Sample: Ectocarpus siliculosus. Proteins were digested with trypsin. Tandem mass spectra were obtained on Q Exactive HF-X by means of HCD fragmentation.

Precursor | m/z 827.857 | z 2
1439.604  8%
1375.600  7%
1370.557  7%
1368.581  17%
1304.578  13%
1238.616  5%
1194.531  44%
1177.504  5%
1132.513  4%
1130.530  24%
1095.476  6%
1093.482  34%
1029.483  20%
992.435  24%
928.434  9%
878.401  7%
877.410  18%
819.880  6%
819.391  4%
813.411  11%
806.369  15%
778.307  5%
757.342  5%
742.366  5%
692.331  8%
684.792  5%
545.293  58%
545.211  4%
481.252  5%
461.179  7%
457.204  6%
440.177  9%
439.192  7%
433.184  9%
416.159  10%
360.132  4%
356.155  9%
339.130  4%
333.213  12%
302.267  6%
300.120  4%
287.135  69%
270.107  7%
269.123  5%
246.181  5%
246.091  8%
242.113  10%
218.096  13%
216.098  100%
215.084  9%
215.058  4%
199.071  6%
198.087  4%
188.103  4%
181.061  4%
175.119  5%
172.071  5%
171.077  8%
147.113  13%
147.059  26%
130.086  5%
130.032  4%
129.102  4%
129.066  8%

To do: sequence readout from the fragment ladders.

The precursor, m/z 827.857 with charge state 2+, has neutral mass 1653.699 Da.

y ions: C-terminus first, starting mass water plus a proton (19.018):
y1 147.113: +128.095 = K
y2 246.181: +99.068 = V
y3 333.213: +87.032 = S
y5 545.293: +212.080 = a gap, perhaps D + P
y6 692.331: +147.038 = M(+15.99)
y7 806.369: +114.038 = N
y8 877.410: +71.041 = A
y9 992.435: +115.025 = D
y10 1093.482: +101.047 = T
y11 1194.531: +101.049 = T
y? 1368.581: +174.050 = perhaps S + S
y? 1439.604: +71.023 = A
From the last y ion to the intact peptide (MH+): 215.10 = a gap, perhaps N + T, or Q + S

b ladder from the N-terminus, baseline proton = 1.007:
b2 216.098: +215.091 = a gap, perhaps N + T, or Q + S
b3 287.135: +71.037 = A
b? 461.179: +174.044 = a gap that this step does not resolve
b? 778.307: +317.128 = a gap, perhaps M + W

Putting the steps together: (215.091 Da)A(174.044 Da)TTDANM(ox)(212.080 Da)SVK. This is not a full sequence.

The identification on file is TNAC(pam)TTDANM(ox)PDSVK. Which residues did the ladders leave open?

TN weighs 215.091, for the gap of 215.091.
C(pam) weighs 174.046, for the gap of 174.044.
PD weighs 212.080, for the gap of 212.080.
Calculated mass 1653.697 Da; observed 1653.699 Da.

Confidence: 0.90
Ions assigned:
129.102  y1-H2O
130.086  y1-NH3
147.113  y1
188.103  a2
198.087  b2-H2O
199.071  b2-NH3
216.098  b2
218.096  int(AC(pam)-CO)
246.091  int(AC(pam))
246.181  y2
269.123  b3-H2O
270.107  b3-NH3
287.135  b3
300.120  int(PDS)
333.213  y3
360.132  int(NAC(pam))
433.184  a4
461.179  b4
545.293  y5
684.792  y12^2
692.331  y6
778.307  b7
806.369  y7
813.411  y8-CH4SO
877.410  y8
928.434  y9-CH4SO
992.435  y9
1029.483  y10-CH4SO
1093.482  y10
1130.530  y11-CH4SO
1177.504  y11-NH3
1194.531  y11
1304.578  y12-CH4SO
1368.581  y12
1439.604  y13